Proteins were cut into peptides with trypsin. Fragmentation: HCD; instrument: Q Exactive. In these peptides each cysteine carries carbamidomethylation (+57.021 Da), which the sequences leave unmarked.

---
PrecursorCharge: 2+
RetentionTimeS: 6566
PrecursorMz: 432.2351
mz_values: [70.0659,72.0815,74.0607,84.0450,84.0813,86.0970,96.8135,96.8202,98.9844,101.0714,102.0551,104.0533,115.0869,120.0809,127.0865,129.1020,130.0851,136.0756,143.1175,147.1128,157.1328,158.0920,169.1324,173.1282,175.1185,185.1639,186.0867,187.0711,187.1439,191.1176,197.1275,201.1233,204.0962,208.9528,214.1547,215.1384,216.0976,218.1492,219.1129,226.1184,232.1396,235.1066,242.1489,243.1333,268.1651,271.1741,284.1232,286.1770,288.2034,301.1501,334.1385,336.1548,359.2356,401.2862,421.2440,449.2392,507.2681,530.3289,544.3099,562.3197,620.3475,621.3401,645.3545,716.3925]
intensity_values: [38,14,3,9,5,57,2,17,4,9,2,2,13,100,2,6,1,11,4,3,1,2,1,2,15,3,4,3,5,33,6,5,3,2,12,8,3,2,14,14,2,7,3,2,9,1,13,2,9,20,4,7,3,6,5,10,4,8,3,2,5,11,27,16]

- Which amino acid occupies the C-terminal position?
  R, that is, arginine.

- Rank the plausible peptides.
  1. FADELLR (confidence 99%)

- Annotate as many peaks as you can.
  120.0809,F immonium
86.0970,L/I immonium
191.1176,a2
645.3545,y5
716.3925,y6
175.1185,y1
219.1129,b2
84.0450,E-H2O immonium
288.2034,y2
215.1384,EL-CO internal
530.3289,y4
401.2862,y3
334.1385,b3
187.0711,AD internal
243.1333,EL internal
102.0551,E immonium
158.0920,y1-NH3
271.1741,y2-NH3

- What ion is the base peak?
  m/z 120.0809 is assigned as F immonium, that is, the immonium ion of phenylalanine.

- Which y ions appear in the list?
  y1, y2, y3, y4, y5 and y6.

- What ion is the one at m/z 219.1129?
  The peak at m/z 219.1129 is assigned to b2, which represents the first 2 residues (FA), charge 1+.

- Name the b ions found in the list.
  b2 and b3.